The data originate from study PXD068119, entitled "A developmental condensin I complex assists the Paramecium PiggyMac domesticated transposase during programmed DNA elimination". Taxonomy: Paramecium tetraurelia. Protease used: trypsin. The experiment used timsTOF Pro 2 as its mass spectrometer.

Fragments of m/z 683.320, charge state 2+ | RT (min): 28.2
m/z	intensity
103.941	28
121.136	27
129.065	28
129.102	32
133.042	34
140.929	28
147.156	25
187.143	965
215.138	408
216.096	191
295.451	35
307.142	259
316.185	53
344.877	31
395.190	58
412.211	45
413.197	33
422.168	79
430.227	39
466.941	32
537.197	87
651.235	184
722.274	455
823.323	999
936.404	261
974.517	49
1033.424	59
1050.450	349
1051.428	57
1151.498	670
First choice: TLTNLTANDDC[Carbamidomethyl]K (prob. 50%) or TITNLTANDDC[Carbamidomethyl]K (prob. 50%)
Mass alone cannot separate the I and L versions.
What each peak is, taking the likeliest candidate: 129.102 y1-H2O, 133.042 Imm-C(cam), 187.143 a2, 215.138 b2, 216.096 int TN, 307.142 y2, 316.185 b3, 413.197 b4-NH3, 422.168 y3, 430.227 b4, 537.197 y4, 651.235 y5, 722.274 y6, 823.323 y7, 936.404 y8, 1033.424 y9-NH3, 1050.450 y9, 1151.498 y10